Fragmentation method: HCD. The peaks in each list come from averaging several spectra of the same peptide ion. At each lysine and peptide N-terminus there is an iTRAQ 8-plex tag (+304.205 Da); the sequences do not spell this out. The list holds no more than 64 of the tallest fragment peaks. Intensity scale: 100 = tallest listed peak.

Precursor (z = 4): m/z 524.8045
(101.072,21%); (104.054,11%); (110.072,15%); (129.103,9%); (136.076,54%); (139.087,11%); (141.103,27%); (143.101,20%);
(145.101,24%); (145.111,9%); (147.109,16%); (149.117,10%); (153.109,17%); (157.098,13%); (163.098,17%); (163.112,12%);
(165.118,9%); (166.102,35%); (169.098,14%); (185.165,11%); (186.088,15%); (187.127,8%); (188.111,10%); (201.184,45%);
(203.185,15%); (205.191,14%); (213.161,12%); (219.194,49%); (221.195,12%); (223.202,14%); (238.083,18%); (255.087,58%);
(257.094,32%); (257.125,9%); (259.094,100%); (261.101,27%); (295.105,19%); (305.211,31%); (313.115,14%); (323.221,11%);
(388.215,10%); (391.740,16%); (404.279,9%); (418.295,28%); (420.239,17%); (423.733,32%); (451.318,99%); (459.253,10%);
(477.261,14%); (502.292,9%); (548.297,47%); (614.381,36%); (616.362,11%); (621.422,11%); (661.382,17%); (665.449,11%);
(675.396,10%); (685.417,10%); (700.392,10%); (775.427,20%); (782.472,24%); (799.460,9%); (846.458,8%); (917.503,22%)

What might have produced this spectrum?
1) N(+0.98)GALNAAIVGQPAYK	99%

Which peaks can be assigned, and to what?
101.072 is immonium Q, 136.076 is immonium Y, 257.125 is NAA internal, 305.211 is whole tag, 391.740 is y4²⁺, 420.239 is b1, 451.318 is y1, 459.253 is b2-H2O, 477.261 is b2, 548.297 is b3, 614.381 is y2, 661.382 is b4, 685.417 is y3, 775.427 is b5, 782.472 is y4, 846.458 is b6, 917.503 is b7

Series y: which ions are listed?
y1, y2, y3 and y4.

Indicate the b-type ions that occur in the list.
b1, b2, b3, b4, b5, b6 and b7.

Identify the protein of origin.
Bifunctional aldehyde-alcohol dehydrogenase AdhE (adhE, P0A9Q7), residues 289 to 303.

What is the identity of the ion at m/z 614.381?
mz=614.381; ion=y2; description=the last 2 residues (YK), charge 1+